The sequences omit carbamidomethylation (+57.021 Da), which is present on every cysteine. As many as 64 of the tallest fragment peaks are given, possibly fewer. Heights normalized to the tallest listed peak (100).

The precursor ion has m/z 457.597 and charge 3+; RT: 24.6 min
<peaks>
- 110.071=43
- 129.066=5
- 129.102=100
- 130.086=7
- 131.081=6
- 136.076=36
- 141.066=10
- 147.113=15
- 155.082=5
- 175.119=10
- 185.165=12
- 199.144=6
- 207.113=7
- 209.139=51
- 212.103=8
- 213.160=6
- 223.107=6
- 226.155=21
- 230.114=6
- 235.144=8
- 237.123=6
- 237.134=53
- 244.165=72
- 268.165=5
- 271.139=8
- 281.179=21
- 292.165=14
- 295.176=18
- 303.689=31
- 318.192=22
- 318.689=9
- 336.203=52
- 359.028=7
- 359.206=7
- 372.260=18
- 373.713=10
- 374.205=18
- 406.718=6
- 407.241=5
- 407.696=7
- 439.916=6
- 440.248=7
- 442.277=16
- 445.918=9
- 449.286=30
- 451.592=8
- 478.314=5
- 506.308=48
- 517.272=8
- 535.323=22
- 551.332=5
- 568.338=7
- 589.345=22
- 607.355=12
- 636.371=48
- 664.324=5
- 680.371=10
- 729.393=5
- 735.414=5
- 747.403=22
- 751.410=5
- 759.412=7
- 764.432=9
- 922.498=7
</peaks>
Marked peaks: 129.102 [y1-H2O+]; 244.165 [y2+]; 237.134 [b2+]; 336.203 [b3+]; 209.139 [a2+]; 636.371 [y5+]; 506.308 [b5+]; 110.071 [imm H]; 136.076 [imm Y]; 449.286 [b4+]; 318.192 [b3-H2O+]; 589.345 [b6-H2O+]; 535.323 [y4+]; 747.403 [y6-NH3+]; 226.155 [y2-H2O+]; 374.205 [y6-NH3++]; 295.176 [b6-H2O++]; 372.260 [y3+]; 147.113 [y1+]; 292.165 [internal-YK]; 607.355 [b6+]; 185.165 [internal-VL-CO]; 373.713 [y6-H2O++]; 764.432 [y6+]; 318.689 [y5++]; 212.103 [internal-TQ-H2O]; 451.592 [parent-H2O+++]; 130.086 [y1-NH3+]; 922.498 [y8+]; 359.206 [b7-H2O++]; 230.114 [internal-TQ]; 213.160 [internal-VL]; 199.144 [internal-VV]; 268.165 [y4++]; 735.414 [b7+]; 478.314 [a5+]
Possible sequences:
1. HVVLGTQTYKPK (confident)
Calculated monoisotopic mass: 1369.7718 Da
Matched intensity: 78%
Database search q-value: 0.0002
Protein match: Eukaryotic translation initiation factor 3 subunit D (A0A0F7SMQ5)
Position in protein: 492-503
Neutral mass: 1369.769 Da
Residues whose order the peaks leave open: H1-V2

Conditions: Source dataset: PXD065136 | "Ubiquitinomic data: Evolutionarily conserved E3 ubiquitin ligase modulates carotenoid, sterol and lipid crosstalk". Organism of origin: Phaffia rhodozyma. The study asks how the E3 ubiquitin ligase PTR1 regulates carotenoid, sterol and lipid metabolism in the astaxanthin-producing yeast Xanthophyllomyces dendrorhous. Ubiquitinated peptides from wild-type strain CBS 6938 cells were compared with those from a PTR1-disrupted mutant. The sample: strain: CBS 6938; material: cells; time: 12 h culture; extract: K-ε-GG ubiquitin remnant peptide enrichment. The protease here was trypsin. Mass spectrometer Q Exactive HF-X, fragmentation HCD.